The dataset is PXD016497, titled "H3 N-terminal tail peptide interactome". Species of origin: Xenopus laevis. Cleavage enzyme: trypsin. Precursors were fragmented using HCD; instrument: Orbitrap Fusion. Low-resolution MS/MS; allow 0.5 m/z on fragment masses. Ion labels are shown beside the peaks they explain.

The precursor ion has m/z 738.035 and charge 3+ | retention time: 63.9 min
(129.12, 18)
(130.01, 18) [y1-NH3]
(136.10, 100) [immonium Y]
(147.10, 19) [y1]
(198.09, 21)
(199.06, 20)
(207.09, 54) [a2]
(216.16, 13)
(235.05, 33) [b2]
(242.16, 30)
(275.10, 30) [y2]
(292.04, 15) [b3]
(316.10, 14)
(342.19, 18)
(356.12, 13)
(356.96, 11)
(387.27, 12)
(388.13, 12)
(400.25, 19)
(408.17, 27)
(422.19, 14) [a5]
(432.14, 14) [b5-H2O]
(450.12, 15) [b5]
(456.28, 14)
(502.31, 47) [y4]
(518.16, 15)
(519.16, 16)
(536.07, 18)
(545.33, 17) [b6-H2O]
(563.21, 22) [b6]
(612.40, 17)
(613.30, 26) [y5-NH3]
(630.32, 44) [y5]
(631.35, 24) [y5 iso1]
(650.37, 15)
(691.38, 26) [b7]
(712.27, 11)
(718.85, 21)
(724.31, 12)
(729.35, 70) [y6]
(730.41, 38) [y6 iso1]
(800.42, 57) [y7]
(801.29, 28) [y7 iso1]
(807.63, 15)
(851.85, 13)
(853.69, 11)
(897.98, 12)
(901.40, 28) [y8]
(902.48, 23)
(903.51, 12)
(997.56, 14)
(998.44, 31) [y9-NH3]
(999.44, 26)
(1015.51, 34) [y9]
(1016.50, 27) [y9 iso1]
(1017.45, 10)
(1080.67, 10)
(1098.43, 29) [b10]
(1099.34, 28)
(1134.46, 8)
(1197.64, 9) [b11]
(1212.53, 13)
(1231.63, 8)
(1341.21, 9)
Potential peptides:
- YAGSALQYEDVNTAVQNLQK: very strong, 99%
Calculated mass: 2211.0808 Da
Intensity explained: 60%
Bond coverage: 14 of 19
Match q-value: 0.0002
Observed mass: 2211.083 Da
Residues the ladder does not order: Y1-A2, S4-A5, Y8-D10, N17-L18